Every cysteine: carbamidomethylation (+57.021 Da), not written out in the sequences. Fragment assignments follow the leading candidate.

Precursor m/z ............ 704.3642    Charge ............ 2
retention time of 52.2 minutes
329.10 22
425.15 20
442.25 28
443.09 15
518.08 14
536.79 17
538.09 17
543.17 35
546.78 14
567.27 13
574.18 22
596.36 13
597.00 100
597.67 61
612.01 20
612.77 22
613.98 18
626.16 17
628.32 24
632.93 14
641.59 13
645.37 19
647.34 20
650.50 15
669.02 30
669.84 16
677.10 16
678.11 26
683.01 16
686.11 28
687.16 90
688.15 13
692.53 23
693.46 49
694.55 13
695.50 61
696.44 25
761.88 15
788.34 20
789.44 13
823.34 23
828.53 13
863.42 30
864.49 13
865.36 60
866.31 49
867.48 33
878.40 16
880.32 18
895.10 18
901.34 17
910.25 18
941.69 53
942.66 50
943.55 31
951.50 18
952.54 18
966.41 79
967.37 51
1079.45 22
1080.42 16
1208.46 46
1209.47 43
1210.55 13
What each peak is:
966.41	y8
695.50	precursor-H2O^2
865.36	y7
967.37	y8 13C
1208.46	y10
1209.47	y10 13C
543.17	b5
669.02	y11^2
442.25	b4
329.10	b3
1079.45	y9
425.15	y3 or b4-NH3
538.09	y4
Possible identities:
1. AQEITPVMLDYK [99%]
Modified residues: none | Mass error: +1.6 ppm | Intensity explained: 29% | Bond coverage: 6 of 11 | Precursor neutral mass: 1406.714 Da | Order not shown by the fragments: P6-M8, L9-K12

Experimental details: Untargeted LC-MS runs of samples labelled Opuntia (prickly pear cactus), in two groups coded E and EndoR that were acquired on different occasions. Cleavage enzyme: trypsin. Fragmented by CID. Expect fragment mass errors of up to 0.5 m/z.